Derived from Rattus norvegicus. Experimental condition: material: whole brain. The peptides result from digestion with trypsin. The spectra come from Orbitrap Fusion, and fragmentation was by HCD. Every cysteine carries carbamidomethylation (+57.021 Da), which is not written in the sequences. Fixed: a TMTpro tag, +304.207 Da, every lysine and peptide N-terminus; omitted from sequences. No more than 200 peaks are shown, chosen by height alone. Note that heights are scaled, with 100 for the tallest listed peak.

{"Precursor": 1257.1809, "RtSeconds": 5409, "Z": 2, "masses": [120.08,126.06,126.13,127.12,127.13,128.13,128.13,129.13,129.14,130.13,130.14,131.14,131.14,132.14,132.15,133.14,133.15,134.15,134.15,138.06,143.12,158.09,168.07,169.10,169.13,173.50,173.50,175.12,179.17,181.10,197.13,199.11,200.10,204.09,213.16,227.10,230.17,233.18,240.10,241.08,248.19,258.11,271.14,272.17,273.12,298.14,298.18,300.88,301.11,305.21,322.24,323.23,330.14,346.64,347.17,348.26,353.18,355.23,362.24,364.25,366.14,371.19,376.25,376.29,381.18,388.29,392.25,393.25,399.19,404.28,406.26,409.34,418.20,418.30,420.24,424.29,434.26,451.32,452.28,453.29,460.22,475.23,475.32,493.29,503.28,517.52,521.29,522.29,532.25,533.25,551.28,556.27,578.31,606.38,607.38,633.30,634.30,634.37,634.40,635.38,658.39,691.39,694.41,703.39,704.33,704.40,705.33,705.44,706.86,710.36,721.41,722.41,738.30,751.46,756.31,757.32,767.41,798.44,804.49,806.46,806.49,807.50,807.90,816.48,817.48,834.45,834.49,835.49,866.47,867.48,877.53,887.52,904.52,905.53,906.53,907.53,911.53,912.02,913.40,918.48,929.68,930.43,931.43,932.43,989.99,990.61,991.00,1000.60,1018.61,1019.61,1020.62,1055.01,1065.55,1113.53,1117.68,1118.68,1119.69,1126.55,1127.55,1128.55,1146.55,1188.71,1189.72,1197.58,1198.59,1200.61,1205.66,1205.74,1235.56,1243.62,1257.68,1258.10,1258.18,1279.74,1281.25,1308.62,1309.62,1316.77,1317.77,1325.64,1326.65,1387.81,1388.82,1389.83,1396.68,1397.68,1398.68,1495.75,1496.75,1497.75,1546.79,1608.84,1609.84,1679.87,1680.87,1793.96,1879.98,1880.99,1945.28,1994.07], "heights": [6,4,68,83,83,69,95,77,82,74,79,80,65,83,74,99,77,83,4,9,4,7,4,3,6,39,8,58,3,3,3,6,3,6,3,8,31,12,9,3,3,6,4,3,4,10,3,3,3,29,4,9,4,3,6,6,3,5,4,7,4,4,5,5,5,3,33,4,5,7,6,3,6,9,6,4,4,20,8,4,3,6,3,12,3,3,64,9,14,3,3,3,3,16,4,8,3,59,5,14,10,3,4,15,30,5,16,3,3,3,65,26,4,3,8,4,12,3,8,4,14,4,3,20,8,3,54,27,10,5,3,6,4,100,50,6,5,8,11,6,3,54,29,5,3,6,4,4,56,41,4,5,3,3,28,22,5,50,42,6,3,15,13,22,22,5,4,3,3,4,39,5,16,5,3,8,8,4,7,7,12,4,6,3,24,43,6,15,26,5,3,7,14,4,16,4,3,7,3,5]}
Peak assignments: b6 905.53, reporter 133.14, reporter 128.13, reporter 127.13, reporter 134.15, reporter 127.12, reporter 132.14, reporter 129.14, reporter 131.14, reporter 130.14, reporter 129.13, reporter 133.15, reporter 130.13, reporter 132.15, reporter 128.13, reporter 126.13, b4 721.41, reporter 131.14, b2 521.29, b3 634.37, y1 175.12, b7 1018.61, b5 834.49, y10 930.43, b6 isotope 906.53, y12 1126.55, y12 isotope 1127.55, b7 isotope 1019.61, b1 392.25, y8 704.33, tag ion 305.21, y10 isotope 931.43, b8 1117.68, b5 isotope 835.49, b4 isotope 722.41, y16 isotope 1496.75, y15 1396.68, y13 isotope 1198.59, y13 1197.58, b8 isotope 1118.68, b5-H2O 816.48, a3 606.38, y8 isotope 705.33, b9 1188.71, b4-H2O 703.39, y16 1495.75, b3 isotope 635.38, y6 532.25, a5 806.49, b9 isotope 1189.72, a2 493.29, y10-NH3 913.40, int PEA 298.14, b2 isotope 522.29, y14-NH3 1308.62, int PE 227.10, y14-NH3 isotope 1309.62, y7 633.30, b5-H2O isotope 817.48, a1 364.25, y14 1325.64, y17 1608.84, y1-NH3 158.09, b6-H2O 887.52, int PV-CO 169.13, y3 347.17, int PE-CO 199.11, y12 2nd isotope 1128.55, b6 2nd isotope 907.53, y5 475.23, y4 418.20, b11 isotope 1388.82, a7 990.61, y10 2nd isotope 932.43, b4-H2O isotope 704.40, int PEAT 399.19, b8 2nd isotope 1119.69, y16 2nd isotope 1497.75, int ALVA 355.23, y3-NH3 330.14, b11 1387.81, a5 isotope 807.50, y2-NH3 273.12, a3 isotope 607.38, b10 1316.77, b1 isotope 393.25, y18 1679.87, b7-H2O 1000.60, int AQA 271.14, b7 2nd isotope 1020.62, reporter 134.15, int GAGD 301.11, int PV 197.13, a6 877.53, int AP 169.10, b2-H2O 503.28, y20 1879.98, int AQ 200.10, y6 isotope 533.25, int LV 213.16, y7 isotope 634.30
Peptide call: SELSLALVAQAPVPEATGGAGDR (confident)
Modified residues: only the fixed ones
Molecular formula: C102[13C]7H182N28[15N]2O37
Calculated mass: 2512.3458 Da
Bond coverage: 19 of 22
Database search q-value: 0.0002
Protein: Rho family-interacting cell polarization regulator 1 (Ripor1, Q4FZU8)
Species: Rattus norvegicus